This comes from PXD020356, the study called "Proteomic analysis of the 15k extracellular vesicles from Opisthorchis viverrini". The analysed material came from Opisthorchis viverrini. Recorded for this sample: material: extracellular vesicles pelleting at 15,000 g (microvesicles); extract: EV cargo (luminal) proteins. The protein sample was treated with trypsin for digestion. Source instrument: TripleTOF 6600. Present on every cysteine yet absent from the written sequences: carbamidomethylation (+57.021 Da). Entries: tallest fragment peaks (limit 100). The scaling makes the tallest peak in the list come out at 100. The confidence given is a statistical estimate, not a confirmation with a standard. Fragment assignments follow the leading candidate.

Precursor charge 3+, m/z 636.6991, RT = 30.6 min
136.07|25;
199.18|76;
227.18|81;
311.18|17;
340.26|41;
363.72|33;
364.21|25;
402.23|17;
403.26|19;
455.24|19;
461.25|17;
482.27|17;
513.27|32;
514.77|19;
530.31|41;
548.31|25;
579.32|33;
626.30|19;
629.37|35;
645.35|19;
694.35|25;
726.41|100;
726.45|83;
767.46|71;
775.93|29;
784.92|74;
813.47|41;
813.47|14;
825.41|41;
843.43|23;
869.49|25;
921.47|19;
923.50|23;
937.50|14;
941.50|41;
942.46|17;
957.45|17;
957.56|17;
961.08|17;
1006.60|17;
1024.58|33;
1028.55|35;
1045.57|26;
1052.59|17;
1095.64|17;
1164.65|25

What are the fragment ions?
y5 = 530.31; y6 = 629.37; y7^2+ = 363.72; y8 = 813.47; y10 = 941.50; y11 = 1028.55; y11^2+ = 514.77; y16^2+ = 784.92; b2 = 227.18; b3 = 340.26; b7 = 767.46; b11 = 1095.64; y10-H2O = 923.50; y16-H2O^2+ = 775.93; b10-H2O = 1006.60; b12-H2O = 1164.65

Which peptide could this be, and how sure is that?
#1 ILLPTTQLSGASPVQGLGR, firm

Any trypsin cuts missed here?
No.

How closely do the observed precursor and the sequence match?
Since the calculated m/z is 636.7019, the error works out to -4.5 ppm.